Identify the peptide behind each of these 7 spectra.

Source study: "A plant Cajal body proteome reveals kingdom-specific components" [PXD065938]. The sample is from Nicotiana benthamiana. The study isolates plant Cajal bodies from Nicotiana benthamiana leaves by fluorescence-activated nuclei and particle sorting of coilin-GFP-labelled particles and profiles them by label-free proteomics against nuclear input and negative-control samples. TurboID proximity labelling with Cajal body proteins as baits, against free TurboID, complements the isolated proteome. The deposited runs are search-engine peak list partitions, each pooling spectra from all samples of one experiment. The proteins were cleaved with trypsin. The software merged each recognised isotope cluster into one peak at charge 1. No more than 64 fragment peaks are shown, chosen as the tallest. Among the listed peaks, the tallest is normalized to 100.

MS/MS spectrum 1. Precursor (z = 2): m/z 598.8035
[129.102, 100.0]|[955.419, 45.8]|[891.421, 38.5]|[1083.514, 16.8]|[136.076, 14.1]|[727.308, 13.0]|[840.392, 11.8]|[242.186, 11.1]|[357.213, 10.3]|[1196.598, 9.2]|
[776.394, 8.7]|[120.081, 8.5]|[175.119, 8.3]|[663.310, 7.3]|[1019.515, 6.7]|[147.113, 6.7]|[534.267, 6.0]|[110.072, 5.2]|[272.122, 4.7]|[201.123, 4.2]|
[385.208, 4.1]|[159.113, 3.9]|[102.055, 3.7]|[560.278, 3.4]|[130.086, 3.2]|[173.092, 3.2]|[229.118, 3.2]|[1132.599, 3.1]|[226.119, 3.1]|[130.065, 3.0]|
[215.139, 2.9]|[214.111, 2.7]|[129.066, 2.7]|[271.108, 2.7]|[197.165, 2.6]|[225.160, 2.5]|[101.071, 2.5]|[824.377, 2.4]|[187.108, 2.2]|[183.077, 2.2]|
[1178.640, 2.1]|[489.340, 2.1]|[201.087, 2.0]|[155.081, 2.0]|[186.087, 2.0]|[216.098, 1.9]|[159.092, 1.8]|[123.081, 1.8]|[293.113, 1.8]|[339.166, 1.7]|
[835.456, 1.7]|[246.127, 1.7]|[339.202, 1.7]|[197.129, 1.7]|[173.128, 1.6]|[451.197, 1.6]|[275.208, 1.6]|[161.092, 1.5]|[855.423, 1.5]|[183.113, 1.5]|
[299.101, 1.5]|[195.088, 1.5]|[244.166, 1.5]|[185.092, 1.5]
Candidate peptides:
  LKDIEFM[+15.9949]ER (99%)
Modifications: oxidation on M7
Bond coverage: 6 of 8
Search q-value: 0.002
Neutral mass: 1195.592 Da
Stretches of unproven order: E5-F6, M7-E8
Annotation: y7 at 955.419; y7-CH4SO at 891.421; y8 at 1083.514; y5 at 727.308; y6 at 840.392; b2 at 242.186; b3 at 357.213; parent at 1196.598; y6-CH4SO at 776.394; imm(F) at 120.081; y1 at 175.119; y5-CH4SO at 663.310; y8-CH4SO at 1019.515; y4-CH4SO at 534.267; imm(E) at 102.055; b2-NH3 at 225.160; b3-H2O at 339.202; y3 at 451.197

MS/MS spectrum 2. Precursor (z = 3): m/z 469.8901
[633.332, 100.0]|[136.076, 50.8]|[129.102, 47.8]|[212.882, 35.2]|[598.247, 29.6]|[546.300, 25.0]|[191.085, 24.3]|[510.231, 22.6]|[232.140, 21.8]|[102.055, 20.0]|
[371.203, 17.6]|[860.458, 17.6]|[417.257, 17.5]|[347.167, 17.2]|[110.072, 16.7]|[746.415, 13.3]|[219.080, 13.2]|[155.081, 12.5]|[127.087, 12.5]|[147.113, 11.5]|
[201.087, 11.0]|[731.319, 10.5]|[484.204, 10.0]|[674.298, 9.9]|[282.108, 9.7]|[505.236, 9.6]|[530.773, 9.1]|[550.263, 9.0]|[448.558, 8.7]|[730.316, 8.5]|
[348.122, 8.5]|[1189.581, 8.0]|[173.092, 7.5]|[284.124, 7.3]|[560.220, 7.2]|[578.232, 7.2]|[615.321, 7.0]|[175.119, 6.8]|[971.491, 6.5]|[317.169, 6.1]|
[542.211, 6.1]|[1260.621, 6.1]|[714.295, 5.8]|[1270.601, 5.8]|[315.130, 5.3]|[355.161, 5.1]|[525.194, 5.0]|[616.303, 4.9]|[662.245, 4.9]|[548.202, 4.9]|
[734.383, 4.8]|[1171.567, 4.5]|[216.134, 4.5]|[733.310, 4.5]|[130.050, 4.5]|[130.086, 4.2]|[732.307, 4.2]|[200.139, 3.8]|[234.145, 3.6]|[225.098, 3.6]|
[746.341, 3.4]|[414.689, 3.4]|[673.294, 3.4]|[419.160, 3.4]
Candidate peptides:
  M[+15.9949]AEAENLSENRK (99%)
Modifications: oxidation on M1
Bond coverage: 10 of 11
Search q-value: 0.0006
Neutral mass: 1406.648 Da
Stretches of unproven order: N10-R11
Annotation: y5 at 633.332; y1-H2O at 129.102; b6-CH4SO at 598.247; y4 at 546.300; a2 at 191.085; imm(E) at 102.055; y7 at 860.458; y3 at 417.257; y6 at 746.415; b2 at 219.080; b2-CH4SO at 155.081; y1 at 147.113; b5-CH4SO at 484.204; y9^2 at 530.773; parent-CH4SO^3 at 448.558; b3 at 348.122; y10 at 1189.581; b3-CH4SO at 284.124; y5-H2O at 615.321; y8-H2O at 971.491; y5^2 at 317.169; y11 at 1260.621; internal AEN at 315.130; b4-CH4SO at 355.161; y5-NH3 at 616.303; b6 at 662.245; b5 at 548.202; y10-H2O at 1171.567; y1-NH3 at 130.086; b4 at 419.160

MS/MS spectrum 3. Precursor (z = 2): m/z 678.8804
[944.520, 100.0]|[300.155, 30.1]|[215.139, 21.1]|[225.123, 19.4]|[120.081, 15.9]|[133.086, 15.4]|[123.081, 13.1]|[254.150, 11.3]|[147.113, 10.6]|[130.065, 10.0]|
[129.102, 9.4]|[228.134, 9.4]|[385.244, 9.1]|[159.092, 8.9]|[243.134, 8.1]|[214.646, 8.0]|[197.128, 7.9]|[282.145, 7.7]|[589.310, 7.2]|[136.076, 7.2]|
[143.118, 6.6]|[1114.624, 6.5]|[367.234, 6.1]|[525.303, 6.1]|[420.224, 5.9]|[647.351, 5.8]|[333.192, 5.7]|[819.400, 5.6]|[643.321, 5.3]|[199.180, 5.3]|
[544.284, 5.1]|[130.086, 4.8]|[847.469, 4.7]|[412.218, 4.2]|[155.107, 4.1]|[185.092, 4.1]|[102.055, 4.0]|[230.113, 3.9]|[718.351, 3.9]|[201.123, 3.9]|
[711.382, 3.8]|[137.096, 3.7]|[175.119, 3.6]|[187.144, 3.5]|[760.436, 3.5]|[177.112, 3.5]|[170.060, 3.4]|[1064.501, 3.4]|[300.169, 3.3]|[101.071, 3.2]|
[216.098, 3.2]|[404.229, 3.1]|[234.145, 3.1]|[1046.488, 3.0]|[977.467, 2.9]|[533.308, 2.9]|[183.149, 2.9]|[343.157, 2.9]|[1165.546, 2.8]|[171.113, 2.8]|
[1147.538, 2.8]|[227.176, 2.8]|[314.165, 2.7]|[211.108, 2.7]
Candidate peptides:
  ELGLPSINLWSK (99%)
Modifications: none
Bond coverage: 10 of 11
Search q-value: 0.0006
Neutral mass: 1355.746 Da
Stretches of unproven order: E1-L2
Annotation: y8 at 944.520; b3 at 300.155; a2 at 215.139; b2-H2O at 225.123; y1 at 147.113; y1-H2O at 129.102; internal IN at 228.134; imm(W) at 159.092; b2 at 243.134; b3-H2O at 282.145; internal LG-CO at 143.118; y10 at 1114.624; internal PSINL at 525.303; y3 at 420.224; y5 at 647.351; y1-NH3 at 130.086; y7 at 847.469; internal PSIN at 412.218; internal PS at 185.092; a1 at 102.055; internal SI at 201.123; internal PSINLW at 711.382; y6 at 760.436; internal LW at 300.169; y2 at 234.145; y4 at 533.308; internal LG at 171.113

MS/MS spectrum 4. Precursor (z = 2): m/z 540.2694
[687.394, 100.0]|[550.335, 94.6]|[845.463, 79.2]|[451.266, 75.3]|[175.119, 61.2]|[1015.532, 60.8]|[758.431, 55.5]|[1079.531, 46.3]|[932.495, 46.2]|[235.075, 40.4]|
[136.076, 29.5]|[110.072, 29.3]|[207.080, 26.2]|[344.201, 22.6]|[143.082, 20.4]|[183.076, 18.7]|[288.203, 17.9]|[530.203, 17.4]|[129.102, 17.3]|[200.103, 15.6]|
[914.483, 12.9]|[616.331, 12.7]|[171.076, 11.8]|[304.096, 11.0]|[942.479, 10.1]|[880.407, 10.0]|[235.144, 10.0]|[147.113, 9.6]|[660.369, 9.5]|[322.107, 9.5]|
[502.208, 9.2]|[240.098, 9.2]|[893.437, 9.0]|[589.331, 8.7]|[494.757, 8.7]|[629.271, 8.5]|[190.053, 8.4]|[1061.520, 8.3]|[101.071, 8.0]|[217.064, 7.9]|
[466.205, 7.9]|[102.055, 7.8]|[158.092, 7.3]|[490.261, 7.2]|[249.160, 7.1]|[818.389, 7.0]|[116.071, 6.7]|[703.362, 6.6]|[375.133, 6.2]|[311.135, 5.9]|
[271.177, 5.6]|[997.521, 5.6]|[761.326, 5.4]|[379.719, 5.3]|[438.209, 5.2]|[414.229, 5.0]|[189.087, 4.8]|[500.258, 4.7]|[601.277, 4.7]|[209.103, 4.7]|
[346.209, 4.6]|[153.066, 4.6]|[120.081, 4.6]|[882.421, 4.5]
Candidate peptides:
  M[+15.9949]SSAHVYLR (99%)
Modifications: oxidation on M1
Bond coverage: 8 of 8
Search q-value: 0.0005
Neutral mass: 1078.524 Da
Stretches of unproven order: none
Annotation: y5 at 687.394; y4 at 550.335; y7 at 845.463; y3 at 451.266; y1 at 175.119; y6 at 758.431; parent at 1079.531; y8 at 932.495; b2 at 235.075; imm(Y) at 136.076; imm(H) at 110.072; a2 at 207.080; y5^2 at 344.201; y2 at 288.203; b5 at 530.203; y8-H2O at 914.483; b2-CH4SO at 171.076; b3-H2O at 304.096; b3 at 322.107; a5 at 502.208; b6 at 629.271; b2-H2O at 217.064; b5-CH4SO at 466.205; y1-NH3 at 158.092; b4-H2O at 375.133; y2-NH3 at 271.177; y6^2 at 379.719; y7-H2O^2 at 414.229; a6 at 601.277; internal AH at 209.103

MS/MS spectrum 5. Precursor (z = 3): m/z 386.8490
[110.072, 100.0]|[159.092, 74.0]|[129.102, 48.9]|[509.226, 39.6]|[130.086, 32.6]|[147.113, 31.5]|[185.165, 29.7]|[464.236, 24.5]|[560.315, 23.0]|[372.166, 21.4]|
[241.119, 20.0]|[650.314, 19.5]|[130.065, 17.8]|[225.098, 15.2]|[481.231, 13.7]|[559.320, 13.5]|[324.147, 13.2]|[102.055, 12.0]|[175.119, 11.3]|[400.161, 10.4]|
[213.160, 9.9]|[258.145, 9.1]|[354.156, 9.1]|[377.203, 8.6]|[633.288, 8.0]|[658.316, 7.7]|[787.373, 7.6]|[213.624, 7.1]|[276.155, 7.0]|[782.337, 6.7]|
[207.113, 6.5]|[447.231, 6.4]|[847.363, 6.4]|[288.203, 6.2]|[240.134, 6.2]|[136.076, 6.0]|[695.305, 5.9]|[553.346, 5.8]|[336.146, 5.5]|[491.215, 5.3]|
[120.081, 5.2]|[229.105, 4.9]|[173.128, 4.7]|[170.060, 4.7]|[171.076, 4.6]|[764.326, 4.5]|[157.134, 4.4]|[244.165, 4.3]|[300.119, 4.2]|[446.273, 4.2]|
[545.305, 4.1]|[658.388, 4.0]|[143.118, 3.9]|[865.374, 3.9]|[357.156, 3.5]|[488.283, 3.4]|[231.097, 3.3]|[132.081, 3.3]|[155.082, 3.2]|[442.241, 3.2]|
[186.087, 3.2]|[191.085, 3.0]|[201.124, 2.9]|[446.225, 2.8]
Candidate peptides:
  HSFHWSTEK (99%)
Modifications: none
Bond coverage: 7 of 8
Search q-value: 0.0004
Neutral mass: 1157.525 Da
Stretches of unproven order: H1-S2
Annotation: imm(H) at 110.072; imm(W) at 159.092; y1-H2O at 129.102; b4 at 509.226; y1-NH3 at 130.086; y1 at 147.113; y4 at 464.236; b3 at 372.166; y5 at 650.314; b2 at 225.098; a4 at 481.231; internal HW at 324.147; imm(E) at 102.055; y2-H2O at 258.145; b3-H2O at 354.156; y3 at 377.203; y5-NH3 at 633.288; y6 at 787.373; y2 at 276.155; b6 at 782.337; b5 at 695.305; b4-H2O at 491.215; imm(F) at 120.081; b6-H2O at 764.326; b7-H2O at 865.374; internal TE at 231.097; y4-H2O at 446.225

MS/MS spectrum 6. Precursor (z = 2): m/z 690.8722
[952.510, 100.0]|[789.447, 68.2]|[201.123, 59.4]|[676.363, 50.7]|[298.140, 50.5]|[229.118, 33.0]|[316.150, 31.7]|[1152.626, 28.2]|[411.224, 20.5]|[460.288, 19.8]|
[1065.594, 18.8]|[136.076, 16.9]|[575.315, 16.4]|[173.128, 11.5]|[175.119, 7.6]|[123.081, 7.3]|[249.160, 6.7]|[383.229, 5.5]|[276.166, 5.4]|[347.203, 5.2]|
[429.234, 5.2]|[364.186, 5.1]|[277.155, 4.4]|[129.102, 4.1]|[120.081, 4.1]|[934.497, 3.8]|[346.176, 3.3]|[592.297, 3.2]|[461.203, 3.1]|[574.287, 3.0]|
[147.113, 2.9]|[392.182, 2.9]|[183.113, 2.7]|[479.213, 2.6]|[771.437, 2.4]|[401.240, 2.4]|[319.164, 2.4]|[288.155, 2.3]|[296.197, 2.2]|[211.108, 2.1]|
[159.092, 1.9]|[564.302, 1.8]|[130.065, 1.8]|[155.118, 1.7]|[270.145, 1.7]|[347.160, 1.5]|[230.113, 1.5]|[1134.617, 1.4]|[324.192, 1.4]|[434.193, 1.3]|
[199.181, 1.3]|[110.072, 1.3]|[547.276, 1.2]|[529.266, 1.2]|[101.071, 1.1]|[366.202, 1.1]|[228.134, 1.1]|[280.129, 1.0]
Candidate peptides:
  DLSLYLTDLATR (99%)
Modifications: none
Bond coverage: 10 of 11
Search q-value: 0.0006
Neutral mass: 1379.730 Da
Stretches of unproven order: D1-L2
Annotation: y8 at 952.510; y7 at 789.447; a2 at 201.123; y6 at 676.363; b3-H2O at 298.140; b2 at 229.118; b3 at 316.150; y10 at 1152.626; b4-H2O at 411.224; y4 at 460.288; y9 at 1065.594; imm(Y) at 136.076; y5 at 575.315; y1 at 175.119; internal LY-CO at 249.160; y2 at 276.166; y3 at 347.203; b4 at 429.234; internal SLY at 364.186; internal LY at 277.155; y8-H2O at 934.497; internal SLY-H2O at 346.176; b5 at 592.297; b5-H2O at 574.287; y7-H2O at 771.437; a4 at 401.240; a3 at 288.155; b2-H2O at 211.108; a5 at 564.302; y10-H2O at 1134.617

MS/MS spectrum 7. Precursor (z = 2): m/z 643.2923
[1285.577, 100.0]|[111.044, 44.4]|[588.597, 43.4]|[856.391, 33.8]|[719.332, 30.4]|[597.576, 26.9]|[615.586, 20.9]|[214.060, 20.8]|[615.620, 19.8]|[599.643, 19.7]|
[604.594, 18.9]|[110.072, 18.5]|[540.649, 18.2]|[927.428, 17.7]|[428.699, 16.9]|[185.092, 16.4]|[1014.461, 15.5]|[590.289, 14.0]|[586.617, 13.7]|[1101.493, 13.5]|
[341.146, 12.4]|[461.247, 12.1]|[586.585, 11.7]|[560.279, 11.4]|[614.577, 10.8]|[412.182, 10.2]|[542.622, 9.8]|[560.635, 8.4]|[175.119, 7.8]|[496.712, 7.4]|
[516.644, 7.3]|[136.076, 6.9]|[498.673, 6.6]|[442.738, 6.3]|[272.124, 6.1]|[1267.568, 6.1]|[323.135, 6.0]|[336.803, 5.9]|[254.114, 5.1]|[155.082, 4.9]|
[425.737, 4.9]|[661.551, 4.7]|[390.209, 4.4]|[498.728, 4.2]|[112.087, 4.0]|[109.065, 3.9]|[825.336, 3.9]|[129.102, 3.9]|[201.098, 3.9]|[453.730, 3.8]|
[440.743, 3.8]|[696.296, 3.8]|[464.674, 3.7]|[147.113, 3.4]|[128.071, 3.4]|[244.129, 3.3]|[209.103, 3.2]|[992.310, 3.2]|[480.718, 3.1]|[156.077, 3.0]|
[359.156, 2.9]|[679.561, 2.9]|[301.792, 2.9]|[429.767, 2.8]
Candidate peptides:
  [+42.0106]-AASSAHEEAGTGR (99%)
Modifications: acetylation on the N-terminus
Bond coverage: 9 of 12
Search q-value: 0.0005
Neutral mass: 1284.570 Da
Stretches of unproven order: A1-A2, G10-G12
Annotation: parent at 1285.577; y8 at 856.391; y7 at 719.332; imm(H) at 110.072; y9 at 927.428; y8^2 at 428.699; b2 at 185.092; y10 at 1014.461; y6 at 590.289; y11 at 1101.493; b4-H2O at 341.146; y5 at 461.247; b5-H2O at 412.182; y1 at 175.119; b3 at 272.124; b3-H2O at 254.114; y4 at 390.209; y10-H2O^2 at 498.728; imm(R-NH3) at 112.087; b8 at 825.336; b7 at 696.296; a3 at 244.129; b4 at 359.156